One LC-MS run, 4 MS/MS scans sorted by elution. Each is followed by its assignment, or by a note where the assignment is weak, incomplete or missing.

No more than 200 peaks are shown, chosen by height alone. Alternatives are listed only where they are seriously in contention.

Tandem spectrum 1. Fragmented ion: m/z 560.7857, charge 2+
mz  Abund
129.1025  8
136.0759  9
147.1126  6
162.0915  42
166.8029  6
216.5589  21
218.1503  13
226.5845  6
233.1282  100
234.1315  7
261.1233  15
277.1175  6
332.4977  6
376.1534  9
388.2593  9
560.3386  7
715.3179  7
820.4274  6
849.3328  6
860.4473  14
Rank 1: not identified

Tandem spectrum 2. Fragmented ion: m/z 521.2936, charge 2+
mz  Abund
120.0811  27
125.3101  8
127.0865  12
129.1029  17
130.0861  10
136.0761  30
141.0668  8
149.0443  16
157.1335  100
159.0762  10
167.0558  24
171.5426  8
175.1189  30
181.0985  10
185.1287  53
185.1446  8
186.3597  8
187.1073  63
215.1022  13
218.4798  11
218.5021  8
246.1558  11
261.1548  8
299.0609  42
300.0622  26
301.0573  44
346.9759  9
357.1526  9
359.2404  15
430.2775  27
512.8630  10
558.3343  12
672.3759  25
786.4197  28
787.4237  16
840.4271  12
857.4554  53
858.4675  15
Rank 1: ALANNQALAR 99%
Peak assignments: 175.1189 is y1 | 246.1558 is y2 | 359.2404 is y3 | 430.2775 is y4 | 558.3343 is y5 | 672.3759 is y6 | 786.4197 is y7 | 857.4554 is y8 | 185.1287 is b2 | 840.4271 is y8-NH3 | 157.1335 is a2 | 357.1526 is internal NNQ | 787.4237 is y7 13C

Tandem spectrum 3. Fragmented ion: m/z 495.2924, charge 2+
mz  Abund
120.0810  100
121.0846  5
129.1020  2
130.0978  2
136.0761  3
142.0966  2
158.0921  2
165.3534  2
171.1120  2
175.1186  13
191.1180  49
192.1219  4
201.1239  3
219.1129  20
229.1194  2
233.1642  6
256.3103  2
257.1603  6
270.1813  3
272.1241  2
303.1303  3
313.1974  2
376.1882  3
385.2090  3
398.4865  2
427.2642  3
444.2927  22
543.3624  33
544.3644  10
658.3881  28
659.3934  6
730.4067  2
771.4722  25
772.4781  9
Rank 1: AFLDVGLVR 95%
Peak assignments: 175.1186 is y1 | 444.2927 is y4 | 543.3624 is y5 | 658.3881 is y6 | 771.4722 is y7 | 219.1129 is b2 | 158.0921 is y1-NH3 | 257.1603 is y2-NH3 | 427.2642 is y4-NH3 | 191.1180 is a2 | 171.1120 is internal GL | 201.1239 is internal LD-CO | 229.1194 is internal LD | 270.1813 is internal VGL | 272.1241 is internal DVG | 376.1882 is internal FLD | 385.2090 is internal LDVG | 120.0810 is imm. F | 121.0846 is imm. F 13C | 192.1219 is a2 13C | 544.3644 is y5 13C | 659.3934 is y6 13C | 772.4781 is y7 13C

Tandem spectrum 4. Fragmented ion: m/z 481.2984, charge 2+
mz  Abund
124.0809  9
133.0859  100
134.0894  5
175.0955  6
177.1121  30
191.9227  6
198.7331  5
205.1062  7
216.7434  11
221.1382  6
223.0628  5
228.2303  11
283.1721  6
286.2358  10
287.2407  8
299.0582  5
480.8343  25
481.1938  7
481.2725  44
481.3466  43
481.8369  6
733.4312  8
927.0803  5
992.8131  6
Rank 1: none found

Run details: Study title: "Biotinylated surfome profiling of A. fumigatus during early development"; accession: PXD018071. In terms of species, the sample is from Aspergillus fumigatus CEA10. Experimental condition: strain: CEA10; extract: SDS buffer extract. The proteins had been digested by trypsin. Mass spectrometer used: Q Exactive HF.